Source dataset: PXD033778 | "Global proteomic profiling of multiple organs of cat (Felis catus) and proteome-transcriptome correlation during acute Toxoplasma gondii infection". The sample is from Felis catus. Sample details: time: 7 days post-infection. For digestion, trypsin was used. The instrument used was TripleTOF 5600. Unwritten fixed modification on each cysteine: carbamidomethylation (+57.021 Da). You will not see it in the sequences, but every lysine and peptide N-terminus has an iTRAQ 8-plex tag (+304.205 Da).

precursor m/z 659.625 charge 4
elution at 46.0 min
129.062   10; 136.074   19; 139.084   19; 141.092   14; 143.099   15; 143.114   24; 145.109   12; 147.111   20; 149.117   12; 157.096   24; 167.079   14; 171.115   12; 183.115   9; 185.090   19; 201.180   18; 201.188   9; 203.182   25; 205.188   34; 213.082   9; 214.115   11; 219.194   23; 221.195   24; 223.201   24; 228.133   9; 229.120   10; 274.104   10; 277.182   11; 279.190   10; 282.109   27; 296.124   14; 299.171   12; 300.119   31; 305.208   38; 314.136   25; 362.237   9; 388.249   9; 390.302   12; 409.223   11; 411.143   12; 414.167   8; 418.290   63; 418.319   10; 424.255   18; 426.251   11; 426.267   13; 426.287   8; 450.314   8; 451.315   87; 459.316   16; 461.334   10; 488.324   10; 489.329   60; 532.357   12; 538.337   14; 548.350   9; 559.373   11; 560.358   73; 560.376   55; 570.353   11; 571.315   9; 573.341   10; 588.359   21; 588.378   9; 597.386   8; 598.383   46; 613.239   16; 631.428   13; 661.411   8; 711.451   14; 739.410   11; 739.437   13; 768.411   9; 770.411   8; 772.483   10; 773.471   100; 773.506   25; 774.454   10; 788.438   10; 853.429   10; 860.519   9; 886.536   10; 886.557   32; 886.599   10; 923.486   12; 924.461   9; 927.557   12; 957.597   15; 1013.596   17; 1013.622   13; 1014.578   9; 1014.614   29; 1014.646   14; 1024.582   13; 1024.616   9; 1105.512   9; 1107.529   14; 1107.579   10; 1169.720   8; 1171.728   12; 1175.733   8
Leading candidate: IAAVNLAGIGQPSDPSELFK (firm, 99%)
PTMs: only the fixed ones
Chemical formula: C105[13C]14H195N29[15N]2O35
Calculated monoisotopic mass: 2634.4842 Da
Intensity explained: 37%
Cleavages seen: 10 of 19
Peak assignments: GIG internal 228.133; NLA internal 299.171; PSD internal 300.119; whole tag 305.208; a1+ 390.302; b1+ 418.290; y1+ 451.315; a2+ 461.334; b2+ 489.329; b3+ 560.358; y2+ 598.383; PSDPSE internal 613.239; b5+ 773.471; b6+ 886.557; y15-NH3++ 923.486; b7+ 957.597; b8+ 1014.614; y6+ 1024.582